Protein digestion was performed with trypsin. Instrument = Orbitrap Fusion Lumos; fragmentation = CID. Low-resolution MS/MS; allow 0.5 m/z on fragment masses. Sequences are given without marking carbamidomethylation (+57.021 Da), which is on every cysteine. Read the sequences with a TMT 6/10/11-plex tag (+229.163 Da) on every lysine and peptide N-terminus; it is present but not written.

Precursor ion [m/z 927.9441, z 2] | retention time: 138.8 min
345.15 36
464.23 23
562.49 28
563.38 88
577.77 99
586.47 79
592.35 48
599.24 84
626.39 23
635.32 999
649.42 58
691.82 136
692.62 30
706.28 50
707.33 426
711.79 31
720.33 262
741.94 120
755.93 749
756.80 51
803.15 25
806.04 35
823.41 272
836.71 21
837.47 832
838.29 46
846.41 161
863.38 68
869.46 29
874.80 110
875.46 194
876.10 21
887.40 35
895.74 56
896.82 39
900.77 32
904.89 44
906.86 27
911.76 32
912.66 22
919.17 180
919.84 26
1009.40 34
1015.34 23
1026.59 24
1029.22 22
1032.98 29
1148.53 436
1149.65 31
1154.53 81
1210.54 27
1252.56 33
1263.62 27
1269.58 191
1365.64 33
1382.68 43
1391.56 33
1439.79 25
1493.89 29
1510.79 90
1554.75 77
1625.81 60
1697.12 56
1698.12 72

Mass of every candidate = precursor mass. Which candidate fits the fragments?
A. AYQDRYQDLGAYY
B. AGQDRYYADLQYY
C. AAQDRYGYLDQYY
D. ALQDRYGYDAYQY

The answer is A, AYQDRYQDLGAYY. Matching b and y ions: 22 for A, 12 for B, 10 for C and 5 for D.

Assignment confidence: 0.99
Assigned peaks:
345.15 y2
1148.53 y9
1263.62 y10
1391.56 y11
1554.75 y12
464.23 b2
592.35 b3
707.33 b4
863.38 b5
1026.59 b6
1154.53 b7
577.77 b7++
1269.58 b8
635.32 b8++
1382.68 b9
691.82 b9++
1439.79 b10
720.33 b10++
1510.79 b11
755.93 b11++
837.47 b12++
846.41 b5-NH3
1009.40 b6-NH3
1252.56 b8-NH3
1365.64 b9-NH3
919.17 precursor-H2O++
1149.65 y9 isotope